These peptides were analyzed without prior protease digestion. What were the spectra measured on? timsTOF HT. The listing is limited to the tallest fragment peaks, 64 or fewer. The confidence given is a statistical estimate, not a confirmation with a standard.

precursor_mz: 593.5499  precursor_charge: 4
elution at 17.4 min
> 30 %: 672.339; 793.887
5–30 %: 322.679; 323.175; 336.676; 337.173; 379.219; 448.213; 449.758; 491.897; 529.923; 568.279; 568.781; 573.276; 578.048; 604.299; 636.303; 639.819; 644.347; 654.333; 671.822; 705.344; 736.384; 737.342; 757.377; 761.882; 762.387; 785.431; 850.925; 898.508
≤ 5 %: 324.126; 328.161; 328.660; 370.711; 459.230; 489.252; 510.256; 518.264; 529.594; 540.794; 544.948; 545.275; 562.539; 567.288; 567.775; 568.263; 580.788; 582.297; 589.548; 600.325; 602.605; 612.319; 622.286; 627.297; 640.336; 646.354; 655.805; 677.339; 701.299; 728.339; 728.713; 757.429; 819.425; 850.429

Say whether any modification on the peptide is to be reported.
Yes. On the peptide: oxidation on M19.

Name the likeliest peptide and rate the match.
TSNRNVILMAHDGKEHRFM[Oxidation]V, 98%

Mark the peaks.
328.161 b6-NH3 2+
336.676 b6 2+
448.213 y11 3+
449.758 b8 2+
459.230 b4
491.897 y12 3+
510.256 y8 2+
529.594 y13 3+
567.288 y14 3+
567.775 y9 2+
568.279 y9 2+ isotope
573.276 b5
604.299 y10-CH4SO 2+
627.297 y10-H2O 2+
636.303 y10 2+
639.819 y11-CH4SO 2+
644.347 a6
654.333 b6-H2O
671.822 y11 2+
672.339 b6
705.344 y5
728.339 y12-H2O 2+
737.342 y12 2+
757.377 y19 3+
757.429 a7
761.882 y13-CH4SO 2+
762.387 y13-CH4SO 2+ isotope
785.431 b7
793.887 y13 2+
850.429 y14 2+
898.508 b8